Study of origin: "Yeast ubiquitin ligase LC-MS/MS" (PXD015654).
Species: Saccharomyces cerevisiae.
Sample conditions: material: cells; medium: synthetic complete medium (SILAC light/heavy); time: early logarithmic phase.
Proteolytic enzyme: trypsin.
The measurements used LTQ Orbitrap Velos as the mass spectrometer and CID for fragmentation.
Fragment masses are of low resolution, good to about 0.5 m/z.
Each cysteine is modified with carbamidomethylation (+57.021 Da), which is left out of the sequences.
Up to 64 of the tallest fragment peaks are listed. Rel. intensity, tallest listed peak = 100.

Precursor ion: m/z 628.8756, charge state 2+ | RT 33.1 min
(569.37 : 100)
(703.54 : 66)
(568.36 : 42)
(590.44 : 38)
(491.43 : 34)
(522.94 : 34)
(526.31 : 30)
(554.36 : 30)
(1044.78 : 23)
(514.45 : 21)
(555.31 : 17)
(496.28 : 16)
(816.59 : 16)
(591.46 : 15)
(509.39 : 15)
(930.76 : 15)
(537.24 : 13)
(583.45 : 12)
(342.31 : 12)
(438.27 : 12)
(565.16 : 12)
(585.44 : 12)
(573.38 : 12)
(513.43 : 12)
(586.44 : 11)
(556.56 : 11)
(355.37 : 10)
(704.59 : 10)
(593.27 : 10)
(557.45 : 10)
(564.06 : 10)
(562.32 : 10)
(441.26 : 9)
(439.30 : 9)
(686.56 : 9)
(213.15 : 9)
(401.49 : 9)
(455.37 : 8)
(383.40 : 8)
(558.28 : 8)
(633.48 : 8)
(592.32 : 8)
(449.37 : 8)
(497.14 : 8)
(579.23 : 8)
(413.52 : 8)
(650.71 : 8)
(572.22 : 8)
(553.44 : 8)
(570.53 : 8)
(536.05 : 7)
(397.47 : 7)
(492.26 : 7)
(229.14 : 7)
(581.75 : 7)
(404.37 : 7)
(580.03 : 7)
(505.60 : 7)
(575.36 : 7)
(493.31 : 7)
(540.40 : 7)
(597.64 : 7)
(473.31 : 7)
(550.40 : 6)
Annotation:
213.15,b2
404.37,y3
413.52,a4
441.26,b4
473.31,y4-H2O
491.43,y4
492.26,y4 M+1
522.94,y9 2+
554.36,b5
573.38,y5-NH3
590.44,y5
591.46,y5 M+1
686.56,y6-NH3
703.54,y6
704.59,y6 M+1
816.59,y7
930.76,y8
1044.78,y9
Sequence: VLNNLIVSHNK[+6.0201]
Confidence: very high
Modifications: a heavy SILAC label on K11; Theoretical neutral mass: 1255.7344 Da; Precursor error: +1.8 ppm; Bond coverage: 7 of 10; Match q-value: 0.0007; Source protein: Transcriptional activator/repressor MOT3 (MOT3, P54785); Organism: Saccharomyces cerevisiae; Precursor neutral mass: 1255.737 Da; Residues the ladder does not order: V1-L2, H9-K11